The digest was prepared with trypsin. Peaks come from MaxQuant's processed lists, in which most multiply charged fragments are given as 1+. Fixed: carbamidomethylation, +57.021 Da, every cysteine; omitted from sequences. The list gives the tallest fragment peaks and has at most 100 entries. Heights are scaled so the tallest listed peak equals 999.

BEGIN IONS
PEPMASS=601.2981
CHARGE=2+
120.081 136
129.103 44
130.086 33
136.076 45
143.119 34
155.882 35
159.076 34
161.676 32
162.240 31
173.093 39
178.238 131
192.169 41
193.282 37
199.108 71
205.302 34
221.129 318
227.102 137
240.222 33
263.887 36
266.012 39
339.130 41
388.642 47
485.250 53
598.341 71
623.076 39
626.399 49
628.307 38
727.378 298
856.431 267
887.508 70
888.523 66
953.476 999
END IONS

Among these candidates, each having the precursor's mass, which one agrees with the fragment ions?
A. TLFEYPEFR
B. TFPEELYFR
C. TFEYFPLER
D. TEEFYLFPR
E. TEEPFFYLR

B (TFPEELYFR). The b and y ion matches total 0 for A, 5 for B, 1 for C, 0 for D and 1 for E.

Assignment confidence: secure
Peak assignments: 120.081: Imm-F, 136.076: Imm-Y, 199.108: PE-CO internal, 221.129: a(2)+, 227.102: PE internal, 485.250: y(3)+, 598.341: y(4)+, 727.378: y(5)+, 856.431: y(6)+, 953.476: y(7)+